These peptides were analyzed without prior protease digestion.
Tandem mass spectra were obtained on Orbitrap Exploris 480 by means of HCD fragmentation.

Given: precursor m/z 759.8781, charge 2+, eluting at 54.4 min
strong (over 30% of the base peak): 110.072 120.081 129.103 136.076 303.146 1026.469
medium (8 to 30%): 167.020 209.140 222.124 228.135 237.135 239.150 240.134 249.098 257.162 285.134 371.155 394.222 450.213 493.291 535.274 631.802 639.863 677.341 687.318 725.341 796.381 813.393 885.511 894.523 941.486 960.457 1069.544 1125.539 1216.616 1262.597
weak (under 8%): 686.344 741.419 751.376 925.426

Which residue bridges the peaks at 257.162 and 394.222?
With a residue mass of 137.059, histidine (H) matches the gap of 137.060.

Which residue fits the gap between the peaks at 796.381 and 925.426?
Delta = 129.045; match: glutamate (E) (residue mass 129.043).

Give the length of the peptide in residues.
Residue count: 12.

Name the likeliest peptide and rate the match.
KQHVTEAFQFHF (prob. 99%)

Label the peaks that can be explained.
- 110.072: imm(H)
- 120.081: imm(F)
- 303.146: y2
- 1026.469: y8
- 1216.616: b10
- 631.802: y10^2
- 237.135: int(HV)
- 1125.539: y9
- 1262.597: y10
- 240.134: b2-17
- 285.134: y2-18
- 1069.544: b9
- 450.213: y3
- 796.381: y6
- 209.140: int(HV-28)
- 493.291: b4
- 239.150: b2-18
- 394.222: b3
- 941.486: b8
- 725.341: y5
- 677.341: b11^2
- 535.274: b9^2
- 687.318: y11-17^2
- 257.162: b2
- 925.426: y7

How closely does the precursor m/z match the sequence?
Against the calculated m/z of 759.8781, the error is +0.1 ppm.